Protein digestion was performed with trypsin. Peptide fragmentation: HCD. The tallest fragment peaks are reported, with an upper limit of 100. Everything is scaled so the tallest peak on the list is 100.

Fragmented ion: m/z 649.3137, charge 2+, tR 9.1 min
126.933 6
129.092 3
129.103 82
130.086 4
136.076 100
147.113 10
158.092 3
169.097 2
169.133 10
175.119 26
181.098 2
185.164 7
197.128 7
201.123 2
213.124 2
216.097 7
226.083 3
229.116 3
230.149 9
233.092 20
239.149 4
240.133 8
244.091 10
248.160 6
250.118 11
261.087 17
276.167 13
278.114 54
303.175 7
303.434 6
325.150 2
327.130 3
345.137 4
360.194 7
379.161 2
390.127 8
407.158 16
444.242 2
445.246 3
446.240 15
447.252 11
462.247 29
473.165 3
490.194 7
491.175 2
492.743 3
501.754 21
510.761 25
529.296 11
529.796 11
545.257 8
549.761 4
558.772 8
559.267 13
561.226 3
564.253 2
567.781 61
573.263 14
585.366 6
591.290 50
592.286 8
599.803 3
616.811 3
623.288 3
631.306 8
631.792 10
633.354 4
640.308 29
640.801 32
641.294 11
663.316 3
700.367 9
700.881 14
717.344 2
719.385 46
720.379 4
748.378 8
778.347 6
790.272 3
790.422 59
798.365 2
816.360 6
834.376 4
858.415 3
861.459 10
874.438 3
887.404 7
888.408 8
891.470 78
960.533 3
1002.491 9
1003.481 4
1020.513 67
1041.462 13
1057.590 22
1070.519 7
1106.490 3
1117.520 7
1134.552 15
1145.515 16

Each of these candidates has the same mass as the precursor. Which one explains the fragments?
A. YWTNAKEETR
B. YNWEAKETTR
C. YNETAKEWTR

Answer: C
Matched b and y ions: 4 for A, 7 for B and 15 for C.

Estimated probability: 0.99
Identified fragments:
136.076: immonium Y
158.092: y(1)-NH3
175.119: y(1)
216.097: internal NE-CO
226.083: internal NE-H2O
244.091: internal NE
250.118: a(2)
261.087: b(2)-NH3
276.167: y(2)
278.114: b(2)
360.194: y(5) 2+
379.161: a(3)
390.127: b(3)-NH3
407.158: b(3)
446.240: y(7) 2+
462.247: y(3)
490.194: b(4)-H2O
491.175: b(4)-NH3
501.754: y(8)-H2O 2+
510.761: y(8) 2+
558.772: y(9)-H2O 2+
559.267: y(9)-NH3 2+
561.226: b(5)-H2O
567.781: y(9) 2+
591.290: y(4)
640.308: precursor-H2O 2+
640.801: precursor-NH3 2+
719.385: y(5)
790.422: y(6)
874.438: y(7)-NH3
891.470: y(7)
1003.481: y(8)-NH3
1020.513: y(8)
1106.490: b(9)-NH3
1117.520: y(9)-NH3
1134.552: y(9)